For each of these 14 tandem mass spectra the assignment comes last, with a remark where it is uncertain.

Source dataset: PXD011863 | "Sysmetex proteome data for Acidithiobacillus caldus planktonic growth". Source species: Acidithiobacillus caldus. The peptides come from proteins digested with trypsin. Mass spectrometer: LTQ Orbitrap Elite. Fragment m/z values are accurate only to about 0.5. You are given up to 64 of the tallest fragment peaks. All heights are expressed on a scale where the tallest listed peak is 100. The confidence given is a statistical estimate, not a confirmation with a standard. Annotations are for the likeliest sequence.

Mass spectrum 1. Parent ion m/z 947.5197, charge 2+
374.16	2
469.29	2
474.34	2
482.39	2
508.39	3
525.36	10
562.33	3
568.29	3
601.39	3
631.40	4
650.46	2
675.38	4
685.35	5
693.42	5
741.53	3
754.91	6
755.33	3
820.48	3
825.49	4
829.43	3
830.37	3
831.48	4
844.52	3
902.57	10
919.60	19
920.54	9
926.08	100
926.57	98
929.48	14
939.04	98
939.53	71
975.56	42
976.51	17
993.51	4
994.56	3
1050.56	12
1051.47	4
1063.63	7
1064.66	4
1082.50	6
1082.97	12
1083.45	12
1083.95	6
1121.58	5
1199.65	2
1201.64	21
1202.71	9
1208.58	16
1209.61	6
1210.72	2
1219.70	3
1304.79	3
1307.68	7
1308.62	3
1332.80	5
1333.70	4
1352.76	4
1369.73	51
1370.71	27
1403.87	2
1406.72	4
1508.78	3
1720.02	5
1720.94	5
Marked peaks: {"562.33": "y6", "831.48": "y9", "975.56": "y11", "1201.64": "y13", "1369.73": "y15", "685.35": "y15++", "525.36": "b4", "693.42": "b6", "919.60": "b8", "1063.63": "b10", "1219.70": "b12", "1332.80": "b13", "1403.87": "b14", "1720.02": "b18", "474.34": "y5-NH3", "1352.76": "y15-NH3", "1508.78": "y16-NH3", "508.39": "b4-NH3", "902.57": "b8-NH3", "1304.79": "a13", "920.54": "b8 13C", "1064.66": "b10 13C", "1333.70": "b13 13C", "1370.71": "y15 13C", "1720.94": "b18 13C"}
First choice: [+43.0058]-VILRPAPEGSGVIAGGAMR [75%]; else anything else [25%]

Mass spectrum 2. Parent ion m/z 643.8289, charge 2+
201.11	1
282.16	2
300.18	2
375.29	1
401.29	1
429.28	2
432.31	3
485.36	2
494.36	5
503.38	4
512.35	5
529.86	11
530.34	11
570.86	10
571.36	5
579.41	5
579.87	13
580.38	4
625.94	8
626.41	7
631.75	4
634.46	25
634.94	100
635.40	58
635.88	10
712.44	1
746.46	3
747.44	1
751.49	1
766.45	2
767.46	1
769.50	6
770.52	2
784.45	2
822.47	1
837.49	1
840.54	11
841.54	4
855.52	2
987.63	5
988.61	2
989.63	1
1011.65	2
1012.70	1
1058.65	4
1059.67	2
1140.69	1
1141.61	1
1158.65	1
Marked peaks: {"432.31": "y3", "503.38": "y4", "769.50": "y6", "840.54": "y7", "987.63": "y8", "494.36": "y8++", "1058.65": "y9", "529.86": "y9++", "579.41": "y10++", "300.18": "b3", "784.45": "b7", "855.52": "b8", "766.45": "b7-H2O", "837.49": "b8-H2O", "634.94": "prec-H2O++", "770.52": "y6 13C", "841.54": "y7 13C", "988.61": "y8 13C", "1059.67": "y9 13C"}
First choice: Q[+0.9840]VAFAEHAREK [90%]

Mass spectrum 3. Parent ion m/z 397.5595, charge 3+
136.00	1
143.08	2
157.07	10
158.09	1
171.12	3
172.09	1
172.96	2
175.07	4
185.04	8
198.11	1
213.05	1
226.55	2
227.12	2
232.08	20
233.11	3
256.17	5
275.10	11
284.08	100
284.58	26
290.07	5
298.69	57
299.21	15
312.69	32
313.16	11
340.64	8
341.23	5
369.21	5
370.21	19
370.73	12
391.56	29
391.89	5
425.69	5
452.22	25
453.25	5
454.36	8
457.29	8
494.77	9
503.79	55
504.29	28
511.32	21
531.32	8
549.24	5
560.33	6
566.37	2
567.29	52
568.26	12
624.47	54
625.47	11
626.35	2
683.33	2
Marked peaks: {"175.07": "y1", "232.08": "y2", "452.22": "y4", "567.29": "y5", "284.08": "y5++", "340.64": "y6++", "369.21": "y7++", "425.69": "y8++", "503.79": "y9++", "560.33": "y10++", "185.04": "b2", "341.23": "b3", "171.12": "b3++", "454.36": "b4", "511.32": "b5", "256.17": "b5++", "624.47": "b6", "312.69": "b6++", "370.21": "b7++", "157.07": "y1-H2O or a2", "391.56": "prec-H2O+++", "453.25": "y4 13C", "568.26": "y5 13C", "625.47": "b6 13C"}
First choice: ALRIGIN[+0.9840]GYGR [98%]

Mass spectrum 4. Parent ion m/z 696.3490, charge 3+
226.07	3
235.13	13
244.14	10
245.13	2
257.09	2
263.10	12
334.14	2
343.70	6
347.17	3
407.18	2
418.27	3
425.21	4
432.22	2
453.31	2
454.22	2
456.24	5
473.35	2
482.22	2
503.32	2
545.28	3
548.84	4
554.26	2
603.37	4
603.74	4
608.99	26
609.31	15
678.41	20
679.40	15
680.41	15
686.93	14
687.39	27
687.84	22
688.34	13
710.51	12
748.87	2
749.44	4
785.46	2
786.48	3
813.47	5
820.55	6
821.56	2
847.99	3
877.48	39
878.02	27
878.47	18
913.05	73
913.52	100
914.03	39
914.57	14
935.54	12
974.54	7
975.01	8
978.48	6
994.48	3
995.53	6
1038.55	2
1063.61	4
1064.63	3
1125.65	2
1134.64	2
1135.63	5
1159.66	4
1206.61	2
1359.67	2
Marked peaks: {"710.51": "y6", "1038.55": "y9", "1125.65": "y10", "1359.67": "y12", "748.87": "y13++", "813.47": "y14++", "877.48": "y16++", "913.05": "y17++", "609.31": "y17+++", "994.48": "y18++", "263.10": "b2", "334.14": "b3", "978.48": "b18++", "820.55": "y7-H2O", "235.13": "a2", "680.41": "y12++ or b13-H2O++", "821.56": "y7-H2O 13C"}
First choice: VYAGAEHPHSAQ[+0.9840]QPRPLDI [75%]; else VYAGAEHPHSAQQ[+0.9840]PRPLDI [20%]
Same sequence; the site is what is uncertain.

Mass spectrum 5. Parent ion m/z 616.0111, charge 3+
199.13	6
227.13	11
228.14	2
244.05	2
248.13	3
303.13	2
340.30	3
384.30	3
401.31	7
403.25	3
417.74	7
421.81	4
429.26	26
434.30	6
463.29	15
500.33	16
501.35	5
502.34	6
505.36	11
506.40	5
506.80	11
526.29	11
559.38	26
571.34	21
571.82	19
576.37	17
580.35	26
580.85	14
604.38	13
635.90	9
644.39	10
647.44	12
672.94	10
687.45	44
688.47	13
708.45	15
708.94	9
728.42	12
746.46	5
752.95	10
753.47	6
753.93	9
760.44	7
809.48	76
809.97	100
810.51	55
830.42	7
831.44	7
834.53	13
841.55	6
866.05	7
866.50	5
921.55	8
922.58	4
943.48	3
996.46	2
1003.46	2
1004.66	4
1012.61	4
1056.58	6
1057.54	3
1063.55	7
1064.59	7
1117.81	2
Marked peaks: {"248.13": "y2", "559.38": "y5", "687.45": "y7", "834.53": "y8", "417.74": "y8++", "921.55": "y9", "604.38": "y11++", "526.29": "b5", "463.29": "b8++", "1012.61": "b9", "506.80": "b9++", "580.35": "b10++", "644.39": "b12++", "571.34": "b10-H2O++", "688.47": "y7 13C", "922.58": "y9 13C"}
First choice: GRNVVLDK[+43.0058]SFGAPTITK [90%]

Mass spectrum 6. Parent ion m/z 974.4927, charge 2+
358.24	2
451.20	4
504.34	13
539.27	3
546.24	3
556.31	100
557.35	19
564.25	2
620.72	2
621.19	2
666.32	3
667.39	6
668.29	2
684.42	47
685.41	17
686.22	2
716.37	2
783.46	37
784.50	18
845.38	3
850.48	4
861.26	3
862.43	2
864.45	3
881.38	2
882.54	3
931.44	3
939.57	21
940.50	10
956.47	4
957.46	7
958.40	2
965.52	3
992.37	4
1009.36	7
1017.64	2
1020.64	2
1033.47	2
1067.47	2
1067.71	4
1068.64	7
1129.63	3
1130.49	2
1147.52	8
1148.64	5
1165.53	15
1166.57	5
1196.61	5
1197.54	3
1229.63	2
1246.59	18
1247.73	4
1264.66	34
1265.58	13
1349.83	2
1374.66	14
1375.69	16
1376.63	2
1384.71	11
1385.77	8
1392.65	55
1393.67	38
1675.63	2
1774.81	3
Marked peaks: {"556.31": "y5", "684.42": "y6", "783.46": "y7", "882.54": "y8", "939.57": "y9", "1068.64": "y10", "1196.61": "y11", "1384.71": "y13", "850.48": "y16++", "451.20": "b4", "564.25": "b5", "1009.36": "b9", "1165.53": "b11", "1264.66": "b12", "1392.65": "b13", "539.27": "y5-NH3", "666.32": "y6-H2O", "667.39": "y6-NH3", "864.45": "y8-H2O", "546.24": "b5-H2O", "992.37": "b9-NH3", "1147.52": "b11-H2O", "1246.59": "b12-H2O", "1374.66": "b13-H2O", "1375.69": "b13-NH3", "965.52": "prec-H2O++", "557.35": "y5 13C", "668.29": "y6-NH3 13C", "685.41": "y6 13C", "784.50": "y7 13C", "940.50": "y9 13C", "1166.57": "b11 13C", "1197.54": "y11 13C", "1247.73": "b12-H2O 13C", "1265.58": "b12 13C", "1376.63": "b13-NH3 13C", "1385.77": "y13 13C", "1393.67": "b13 13C"}
First choice: TFSDISTQQ[+0.9840]GVVQPGQVR [55%]; else TFSDISTQ[+0.9840]QGVVQPGQVR [45%]
Same sequence; the site is what is uncertain.

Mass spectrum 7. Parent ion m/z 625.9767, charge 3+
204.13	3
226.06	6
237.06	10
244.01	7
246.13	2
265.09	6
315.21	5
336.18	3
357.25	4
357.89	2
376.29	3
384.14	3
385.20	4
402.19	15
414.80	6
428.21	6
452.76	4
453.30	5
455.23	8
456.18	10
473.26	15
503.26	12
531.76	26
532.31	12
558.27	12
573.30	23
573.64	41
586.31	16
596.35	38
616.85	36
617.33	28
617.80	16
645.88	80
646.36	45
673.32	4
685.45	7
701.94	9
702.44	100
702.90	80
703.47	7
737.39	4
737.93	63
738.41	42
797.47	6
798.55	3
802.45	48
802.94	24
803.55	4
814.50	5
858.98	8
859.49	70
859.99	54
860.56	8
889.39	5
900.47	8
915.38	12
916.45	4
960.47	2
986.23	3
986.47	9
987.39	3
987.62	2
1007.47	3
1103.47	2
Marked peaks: {"246.13": "y2", "532.31": "y5", "452.76": "y8++", "503.26": "y9++", "531.76": "y10++", "596.35": "y11++", "645.88": "y12++", "702.44": "y13++", "737.93": "y14++", "802.45": "y15++", "859.49": "y16++", "573.64": "y16+++", "402.19": "b4", "473.26": "b5", "586.31": "b6", "685.45": "b7", "814.50": "b8", "384.14": "b4-H2O", "385.20": "b4-NH3", "455.23": "b5-H2O", "456.18": "b5-NH3", "797.47": "b8-NH3", "558.27": "a6", "798.55": "b8-NH3 13C"}
First choice: SANEAIVEGTTN[+0.9840]RGQTAR [85%]; else SANEAIVEGTTNRGQ[+0.9840]TAR [15%]
Same sequence; the site is what is uncertain.

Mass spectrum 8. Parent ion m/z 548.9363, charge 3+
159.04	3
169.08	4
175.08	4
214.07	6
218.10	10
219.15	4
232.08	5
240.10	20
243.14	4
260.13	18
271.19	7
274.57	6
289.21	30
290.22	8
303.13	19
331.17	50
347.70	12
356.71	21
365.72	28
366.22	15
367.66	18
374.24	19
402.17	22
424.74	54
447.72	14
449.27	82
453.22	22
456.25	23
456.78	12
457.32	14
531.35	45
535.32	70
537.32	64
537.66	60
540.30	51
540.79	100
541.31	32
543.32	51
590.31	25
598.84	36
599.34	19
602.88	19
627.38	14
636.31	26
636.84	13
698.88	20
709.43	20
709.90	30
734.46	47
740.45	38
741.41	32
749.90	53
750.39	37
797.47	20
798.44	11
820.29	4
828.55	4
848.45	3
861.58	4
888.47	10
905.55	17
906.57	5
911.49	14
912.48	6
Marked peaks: {"218.10": "y2", "289.21": "y3", "449.27": "y4", "734.46": "y6", "848.45": "y7", "424.74": "y7++", "905.55": "y8", "453.22": "y8++", "540.30": "b4", "627.38": "b5", "740.45": "b6", "797.47": "b7", "911.49": "b8", "456.25": "b8++", "598.84": "b10++", "749.90": "b13++", "531.35": "y5-NH3", "888.47": "y8-NH3", "303.13": "b2-NH3", "543.32": "prec-H2O+++", "159.04": "imm W", "798.44": "b7 13C", "906.57": "y8 13C", "912.48": "b8 13C"}
First choice: YRGYSLGNWVC[+57.0215]AAK [99%]

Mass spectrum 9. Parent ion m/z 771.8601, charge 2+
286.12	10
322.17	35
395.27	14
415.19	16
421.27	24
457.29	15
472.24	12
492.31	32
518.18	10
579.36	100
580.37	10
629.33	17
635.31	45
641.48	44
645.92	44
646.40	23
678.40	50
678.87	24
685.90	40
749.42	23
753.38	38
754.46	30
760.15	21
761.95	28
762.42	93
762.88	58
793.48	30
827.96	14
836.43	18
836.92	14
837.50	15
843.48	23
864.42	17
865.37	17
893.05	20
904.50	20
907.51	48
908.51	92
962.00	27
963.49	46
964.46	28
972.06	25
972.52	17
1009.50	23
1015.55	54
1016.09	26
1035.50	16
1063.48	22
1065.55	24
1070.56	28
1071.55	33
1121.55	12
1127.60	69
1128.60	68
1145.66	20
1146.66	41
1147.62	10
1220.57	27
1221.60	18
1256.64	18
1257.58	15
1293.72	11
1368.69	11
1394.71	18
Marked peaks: {"322.17": "y2", "421.27": "y3", "492.31": "y4", "579.36": "y5", "678.40": "y6", "793.48": "y7", "908.51": "y8", "1071.55": "y9", "1128.60": "y10", "1257.58": "y11", "629.33": "y11++", "678.87": "y12++", "286.12": "b3", "415.19": "b4", "472.24": "b5", "635.31": "b6", "1368.69": "b13", "762.42": "prec-H2O++", "580.37": "y5 13C"}
First choice: ADVEGYN[+0.9840]DVSAVFR [95%]

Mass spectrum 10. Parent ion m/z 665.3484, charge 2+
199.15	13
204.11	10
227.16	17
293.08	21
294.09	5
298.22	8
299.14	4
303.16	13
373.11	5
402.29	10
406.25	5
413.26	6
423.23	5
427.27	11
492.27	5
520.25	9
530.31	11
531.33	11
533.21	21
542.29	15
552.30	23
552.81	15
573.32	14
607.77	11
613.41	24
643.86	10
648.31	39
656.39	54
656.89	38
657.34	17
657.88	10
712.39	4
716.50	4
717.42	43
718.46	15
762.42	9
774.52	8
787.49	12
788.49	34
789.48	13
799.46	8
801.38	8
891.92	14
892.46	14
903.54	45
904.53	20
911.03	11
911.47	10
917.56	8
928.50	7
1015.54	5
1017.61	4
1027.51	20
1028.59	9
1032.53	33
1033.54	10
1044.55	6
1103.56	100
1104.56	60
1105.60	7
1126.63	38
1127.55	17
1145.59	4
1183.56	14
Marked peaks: {"204.11": "y2", "303.16": "y3", "402.29": "y4", "531.33": "y5", "717.42": "y7", "788.49": "y8", "903.54": "y9", "1032.53": "y10", "1103.56": "y11", "552.30": "y11++", "227.16": "b2", "298.22": "b3", "427.27": "b4", "542.29": "b5", "613.41": "b6", "799.46": "b8", "928.50": "b9", "1027.51": "b10", "1126.63": "b11", "1183.56": "b12", "1015.54": "y10-NH3", "911.47": "b9-NH3", "199.15": "a2", "656.39": "prec-H2O++", "718.46": "y7 13C", "789.48": "y8 13C", "904.53": "y9 13C", "1028.59": "b10 13C", "1033.54": "y10 13C", "1104.56": "y11 13C", "1127.55": "b11 13C"}
First choice: LIAEDAGEQ[+0.9840]VVGK [98%]

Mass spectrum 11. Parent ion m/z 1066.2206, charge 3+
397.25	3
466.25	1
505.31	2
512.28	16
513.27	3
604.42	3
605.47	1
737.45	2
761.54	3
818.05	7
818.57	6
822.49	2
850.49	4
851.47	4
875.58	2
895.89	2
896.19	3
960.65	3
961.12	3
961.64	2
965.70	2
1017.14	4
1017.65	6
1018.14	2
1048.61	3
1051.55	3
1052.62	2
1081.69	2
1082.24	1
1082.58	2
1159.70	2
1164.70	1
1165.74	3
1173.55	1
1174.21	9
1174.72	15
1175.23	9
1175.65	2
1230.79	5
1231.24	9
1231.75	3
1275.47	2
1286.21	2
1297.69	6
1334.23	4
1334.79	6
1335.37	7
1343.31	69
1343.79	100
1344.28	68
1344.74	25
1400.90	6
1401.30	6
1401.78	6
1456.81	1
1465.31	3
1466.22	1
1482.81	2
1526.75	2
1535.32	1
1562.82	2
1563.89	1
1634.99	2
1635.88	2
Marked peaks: {"604.42": "y6", "818.57": "y8", "761.54": "y14++", "1634.99": "y15", "818.05": "y15++", "875.58": "y16++", "1017.14": "y19++", "1081.69": "y20++", "1174.21": "y22++", "1343.31": "y25++", "1400.90": "y26++", "1465.31": "y27++", "397.25": "b4", "512.28": "b5", "850.49": "b8", "1334.79": "b13", "1562.82": "b15", "1334.23": "y25-H2O++", "513.27": "b5 13C", "605.47": "y6 13C", "1563.89": "b15 13C", "1635.88": "y15 13C"}
First choice: PGLEDPQLGQEIGLDIFNTGQRVDVTGISK [99%]

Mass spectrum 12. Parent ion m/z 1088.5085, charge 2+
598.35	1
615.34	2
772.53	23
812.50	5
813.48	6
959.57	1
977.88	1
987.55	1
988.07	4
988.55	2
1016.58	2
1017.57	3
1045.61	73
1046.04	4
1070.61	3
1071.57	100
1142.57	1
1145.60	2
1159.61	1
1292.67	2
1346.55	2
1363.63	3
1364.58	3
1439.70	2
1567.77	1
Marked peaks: {"813.48": "y8", "1017.57": "y10", "1145.60": "y11", "1292.67": "y12", "988.07": "y17++", "1159.61": "b9", "1363.63": "b11", "1142.57": "b9-NH3", "1364.58": "b11 13C"}
First choice: NSPFYQFFQGFPGAQ[+0.9840]SPQK [25%]; else NSPFYQFFQGFPGAQSPQ[+0.9840]K [25%]; else NSPFYQFFQ[+0.9840]GFPGAQSPQK [25%]; else anything else [25%]
Same sequence; the site is what is uncertain.

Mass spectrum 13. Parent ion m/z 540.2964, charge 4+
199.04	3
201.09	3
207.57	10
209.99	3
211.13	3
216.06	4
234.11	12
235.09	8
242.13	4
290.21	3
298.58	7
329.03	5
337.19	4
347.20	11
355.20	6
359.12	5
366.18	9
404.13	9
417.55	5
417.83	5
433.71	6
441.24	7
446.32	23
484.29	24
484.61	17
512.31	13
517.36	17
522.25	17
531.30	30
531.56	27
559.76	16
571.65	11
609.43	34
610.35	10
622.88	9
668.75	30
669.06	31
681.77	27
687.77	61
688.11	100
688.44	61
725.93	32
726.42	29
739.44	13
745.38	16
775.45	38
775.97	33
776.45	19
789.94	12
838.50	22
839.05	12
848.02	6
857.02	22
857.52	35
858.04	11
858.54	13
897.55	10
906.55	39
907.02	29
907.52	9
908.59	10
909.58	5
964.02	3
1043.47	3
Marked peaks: {"234.11": "y2", "347.20": "y3", "446.32": "y4", "609.43": "y5", "908.59": "y8", "789.94": "y13++", "838.50": "y14++", "669.06": "y17+++", "688.11": "y18+++", "242.13": "b3", "355.20": "b4", "359.12": "b7++", "725.93": "b13++", "775.45": "b14++", "857.02": "b15++", "906.55": "b16++", "216.06": "y2-H2O", "337.19": "b4-H2O", "848.02": "b15-H2O++", "897.55": "b16-H2O++", "610.35": "y5 13C", "909.58": "y8 13C"}
First choice: PGSIKPHTRFEAEVYVLSK [99%]

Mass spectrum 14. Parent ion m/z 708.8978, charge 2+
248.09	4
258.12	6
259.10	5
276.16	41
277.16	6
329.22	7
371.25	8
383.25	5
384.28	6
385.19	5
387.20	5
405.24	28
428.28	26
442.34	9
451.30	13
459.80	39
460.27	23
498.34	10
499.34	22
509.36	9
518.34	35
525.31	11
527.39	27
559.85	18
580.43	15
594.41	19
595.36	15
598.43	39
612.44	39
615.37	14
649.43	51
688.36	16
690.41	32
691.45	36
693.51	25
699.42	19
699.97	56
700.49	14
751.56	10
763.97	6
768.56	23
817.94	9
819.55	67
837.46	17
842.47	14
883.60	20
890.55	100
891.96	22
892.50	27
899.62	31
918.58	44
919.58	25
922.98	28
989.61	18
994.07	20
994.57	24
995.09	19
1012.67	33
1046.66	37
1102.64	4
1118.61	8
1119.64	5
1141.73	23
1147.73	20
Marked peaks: nothing assigned
First choice: not identified